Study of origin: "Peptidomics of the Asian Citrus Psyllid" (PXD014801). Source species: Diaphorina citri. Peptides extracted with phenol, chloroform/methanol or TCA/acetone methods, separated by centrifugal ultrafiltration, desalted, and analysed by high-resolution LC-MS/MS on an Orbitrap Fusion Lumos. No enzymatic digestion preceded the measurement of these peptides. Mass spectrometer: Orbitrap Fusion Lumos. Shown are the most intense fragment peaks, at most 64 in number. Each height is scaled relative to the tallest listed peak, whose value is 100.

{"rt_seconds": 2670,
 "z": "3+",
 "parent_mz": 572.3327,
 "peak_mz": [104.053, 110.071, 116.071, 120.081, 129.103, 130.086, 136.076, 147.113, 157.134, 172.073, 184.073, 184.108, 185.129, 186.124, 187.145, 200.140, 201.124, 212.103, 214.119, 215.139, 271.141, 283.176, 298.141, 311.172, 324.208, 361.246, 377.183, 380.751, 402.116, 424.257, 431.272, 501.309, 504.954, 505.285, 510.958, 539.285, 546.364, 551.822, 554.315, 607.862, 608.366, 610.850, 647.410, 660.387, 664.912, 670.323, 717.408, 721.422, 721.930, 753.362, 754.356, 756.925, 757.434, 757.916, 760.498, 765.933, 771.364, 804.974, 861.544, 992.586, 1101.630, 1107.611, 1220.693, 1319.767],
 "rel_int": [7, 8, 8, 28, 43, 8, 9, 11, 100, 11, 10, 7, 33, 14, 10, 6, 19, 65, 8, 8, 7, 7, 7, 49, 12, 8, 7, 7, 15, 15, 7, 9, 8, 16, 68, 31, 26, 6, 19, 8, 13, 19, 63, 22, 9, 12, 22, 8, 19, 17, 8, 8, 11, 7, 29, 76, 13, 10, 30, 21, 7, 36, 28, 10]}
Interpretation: ALPNVLDMTLTGKTLK (confidence 0.99)
Mods: none | Elemental formula: C76H135N19O23S | Monoisotopic mass: 1713.9699 Da | Matched intensity: 75% | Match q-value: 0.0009
Peak annotations: 147.113 [y1], 361.246 [y3], 546.364 [y5], 647.410 [y6], 324.208 [y6++], 760.498 [y7], 380.751 [y7++], 861.544 [y8], 431.272 [y8++], 992.586 [y9], 1107.611 [y10], 554.315 [y10++], 1220.693 [y11], 610.850 [y11++], 1319.767 [y12], 660.387 [y12++], 717.408 [y13++], 765.933 [y14++], 510.958 [y14+++], 185.129 [b2], 129.103 [y1-H2O], 130.086 [y1-NH3], 756.925 [y14-H2O++], 157.134 [a2], 184.108 [int. PN-CO], 186.124 [int. GK], 187.145 [int. TL-CO], 212.103 [int. PN], 214.119 [int. NV], 215.139 [int. TL], 311.172 [int. PNV], 424.257 [int. LPNV], 539.285 [int. PNVLD], 670.323 [int. PNVLDM], 104.053 [immonium M]